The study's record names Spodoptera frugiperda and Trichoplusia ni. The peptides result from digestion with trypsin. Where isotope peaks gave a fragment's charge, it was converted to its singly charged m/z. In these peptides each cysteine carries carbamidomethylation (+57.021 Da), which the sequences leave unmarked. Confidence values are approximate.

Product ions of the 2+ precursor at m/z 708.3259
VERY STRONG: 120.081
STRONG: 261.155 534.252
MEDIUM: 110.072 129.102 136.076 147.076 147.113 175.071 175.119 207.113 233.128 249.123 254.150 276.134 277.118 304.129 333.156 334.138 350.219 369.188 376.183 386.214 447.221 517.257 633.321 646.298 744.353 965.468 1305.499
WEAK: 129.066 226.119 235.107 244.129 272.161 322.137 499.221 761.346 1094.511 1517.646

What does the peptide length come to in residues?
A total of 13 residues.

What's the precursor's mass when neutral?
1414.637 Da = 2 × (m/z − 1.00728).

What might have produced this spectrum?
1. SSFEGFQVSADNK - very high

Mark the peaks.
120.081 → imm F
129.102 → y1-H2O
147.076 → a2
147.113 → y1
175.071 → b2
207.113 → internal SF-CO
235.107 → internal SF
244.129 → y2-NH3
249.123 → internal FE-CO
261.155 → y2
276.134 → internal FQ
277.118 → internal FE
304.129 → b3-H2O
322.137 → b3
333.156 → internal GFQ
334.138 → internal FEG
376.183 → y3
447.221 → y4
534.252 → y5
633.321 → y6
744.353 → y7-NH3
965.468 → y9
1094.511 → y10

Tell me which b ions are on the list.
b2 and b3.

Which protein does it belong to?
Ankyrin-3 isoform X1 (LOC118280717, A0A9R0DXM4, Spodoptera frugiperda), residues 2566 to 2578; it is shared, with other genes numbering 1.